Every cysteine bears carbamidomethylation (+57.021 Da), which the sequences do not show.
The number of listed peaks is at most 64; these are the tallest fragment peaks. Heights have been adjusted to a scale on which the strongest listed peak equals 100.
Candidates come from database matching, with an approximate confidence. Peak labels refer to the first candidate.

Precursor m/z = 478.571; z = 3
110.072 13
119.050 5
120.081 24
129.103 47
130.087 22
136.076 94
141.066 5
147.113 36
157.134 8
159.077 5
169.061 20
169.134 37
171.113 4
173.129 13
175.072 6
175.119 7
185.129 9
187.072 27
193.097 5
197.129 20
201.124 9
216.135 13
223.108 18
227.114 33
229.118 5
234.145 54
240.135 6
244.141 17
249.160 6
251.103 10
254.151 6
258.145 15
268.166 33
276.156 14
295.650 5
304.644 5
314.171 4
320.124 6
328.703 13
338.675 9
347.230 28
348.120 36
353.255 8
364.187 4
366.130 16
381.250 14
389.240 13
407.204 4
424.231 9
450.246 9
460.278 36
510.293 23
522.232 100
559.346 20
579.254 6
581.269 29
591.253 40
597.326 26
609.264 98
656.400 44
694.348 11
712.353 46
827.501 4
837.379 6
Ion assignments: 147.113 [y1], 234.145 [y2], 347.230 [y3], 510.293 [y4], 597.326 [y5], 712.353 [y6], 244.141 [b2], 407.204 [b3], 522.232 [b4], 609.264 [b5], 837.379 [b7], 129.103 [y1-H2O], 130.087 [y1-NH3], 216.135 [y2-H2O], 694.348 [y6-H2O], 227.114 [b2-NH3], 591.253 [b5-H2O], 581.269 [a5], 173.129 [internal-SI-CO], 201.124 [internal-SI], 223.108 [internal-SY-CO], 229.118 [internal-ID], 251.103 [internal-SY], 348.120 [internal-YDS-H2O], 364.187 [internal-SYL], 366.130 [internal-YDS], 136.076 [Y immonium]
Top hit: SRYDSIDSYLSK
Confidence: firm
Lower-ranked matches: none close
Mods: none
Molecular formula: C62H96N16O23
Calculated mass: 1432.6834 Da
Matched intensity: 64%
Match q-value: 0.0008
Protein's organism: Mus musculus
Order not fixed by the main ion series: S1-R2

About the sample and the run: The sample material stems from Mus musculus. Sample conditions: strain: C57BL/6J; material: isolated lung alveolar type 2 cells; genotype: Sftpc I73T knock-in with Emc3 deletion in AT2 cells (I73T/CreERT;Emc3 flox/flox). The digest was prepared with trypsin. Precursors were fragmented using HCD; instrument: Q Exactive HF.